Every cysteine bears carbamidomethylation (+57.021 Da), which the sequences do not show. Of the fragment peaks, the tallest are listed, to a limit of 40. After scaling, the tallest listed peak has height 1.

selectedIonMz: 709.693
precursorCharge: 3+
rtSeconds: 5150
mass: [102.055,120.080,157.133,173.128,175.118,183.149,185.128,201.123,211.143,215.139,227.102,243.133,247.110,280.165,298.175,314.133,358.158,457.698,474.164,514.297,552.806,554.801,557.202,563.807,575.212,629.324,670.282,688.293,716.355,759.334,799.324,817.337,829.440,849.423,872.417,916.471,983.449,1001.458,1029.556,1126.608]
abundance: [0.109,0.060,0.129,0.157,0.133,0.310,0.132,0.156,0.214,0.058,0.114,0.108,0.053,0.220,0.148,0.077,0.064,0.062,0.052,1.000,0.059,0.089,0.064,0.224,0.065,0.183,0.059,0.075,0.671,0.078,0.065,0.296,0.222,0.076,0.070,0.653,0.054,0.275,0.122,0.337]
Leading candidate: LAPESCTLEPLSISDPLER
Est. probability: 0.99
PTMs: only the fixed ones
Chemical formula: C91H151N23O33S
Theoretical neutral mass: 2126.0565 Da
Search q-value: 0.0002
Order taken from the database: L1-A2, P3-T7, P16-E18
Fragment ions: 514.30 (y4); 716.36 (y6); 916.47 (y8); 1126.61 (y10); 183.15 (internal-PL-CO); 1001.46 (b9); 563.81 (y10 2+); 829.44 (y7); 280.17 (internal-PLS-H2O); 211.14 (internal-PL); 629.32 (y5); 173.13 (internal-LS-CO); 201.12 (internal-LS); 298.18 (internal-PLS); 175.12 (y1); 185.13 (b2); 157.13 (a2); 1029.56 (y9); 227.10 (internal-PE); 102.06 (imm(E)); 243.13 (internal-LE); 554.80 (y10-H2O 2+); 759.33 (b7); 314.13 (internal-PES); 688.29 (internal-PESCTL); 872.42 (b8); 575.21 (internal-PESCT); 215.14 (internal-TL); 983.45 (b9-H2O); 474.16 (internal-PESC)

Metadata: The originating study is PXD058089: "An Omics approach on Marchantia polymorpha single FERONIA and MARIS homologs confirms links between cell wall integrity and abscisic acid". Sample species: Marchantia polymorpha. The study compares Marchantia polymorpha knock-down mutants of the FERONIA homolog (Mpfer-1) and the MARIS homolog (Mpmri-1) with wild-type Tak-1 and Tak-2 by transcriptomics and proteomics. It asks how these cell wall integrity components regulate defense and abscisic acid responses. Recorded for this sample: run type: fraction series; material: thallus with rhizoids; pooled conditions: Tak-1, Tak-2, Mpfer-1, Mpmri-1; extract: strong cation exchange fractionation; fraction: SCX fraction 5. Proteins were cut into peptides with trypsin. Mass spectrometer Q Exactive Plus, fragmentation HCD.